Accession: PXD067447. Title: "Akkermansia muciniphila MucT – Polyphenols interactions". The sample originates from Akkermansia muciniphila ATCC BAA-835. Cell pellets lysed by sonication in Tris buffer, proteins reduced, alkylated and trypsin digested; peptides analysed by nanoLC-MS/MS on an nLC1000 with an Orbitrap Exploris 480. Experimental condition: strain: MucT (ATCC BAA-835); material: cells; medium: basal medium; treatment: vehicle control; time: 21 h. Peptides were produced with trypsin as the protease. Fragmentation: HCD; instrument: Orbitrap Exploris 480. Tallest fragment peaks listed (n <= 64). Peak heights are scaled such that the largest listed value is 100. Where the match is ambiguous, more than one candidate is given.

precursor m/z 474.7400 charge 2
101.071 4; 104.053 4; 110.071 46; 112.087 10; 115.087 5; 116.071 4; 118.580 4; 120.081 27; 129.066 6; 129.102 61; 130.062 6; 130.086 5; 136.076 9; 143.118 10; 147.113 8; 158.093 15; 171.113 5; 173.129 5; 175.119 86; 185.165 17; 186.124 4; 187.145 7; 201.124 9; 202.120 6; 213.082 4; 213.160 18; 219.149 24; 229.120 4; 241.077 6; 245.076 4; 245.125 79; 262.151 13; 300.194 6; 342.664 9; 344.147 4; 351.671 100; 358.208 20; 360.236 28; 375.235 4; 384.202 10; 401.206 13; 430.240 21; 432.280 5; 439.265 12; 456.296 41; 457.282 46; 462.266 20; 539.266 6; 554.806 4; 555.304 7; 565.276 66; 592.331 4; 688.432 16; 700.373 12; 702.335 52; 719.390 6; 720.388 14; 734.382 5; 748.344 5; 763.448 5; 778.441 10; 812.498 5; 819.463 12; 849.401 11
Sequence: FVHCSLSR
Estimated confidence: 99%
Molecular formula: C41H65N13O11S
Source protein: CTP synthase (pyrG, B2ULX0)
Location: 77-84
Taxon: Akkermansia muciniphila
Neutral mass: 947.465 Da
Stretches of unproven order: none
Labelled peaks:
110.071 → Imm-H
112.087 → Imm-R-NH3
120.081 → Imm-F
158.093 → y1-NH3
173.129 → SL-CO internal
175.119 → y1
201.124 → SL internal
213.082 → HC-CO internal
219.149 → a2
241.077 → HC internal
245.125 → y2-NH3
262.151 → y2
342.664 → y6-H2O 2+
351.671 → y6 2+
358.208 → y3-NH3
375.235 → y3
384.202 → b3
401.206 → y7 2+
462.266 → y4
565.276 → y5
702.335 → y6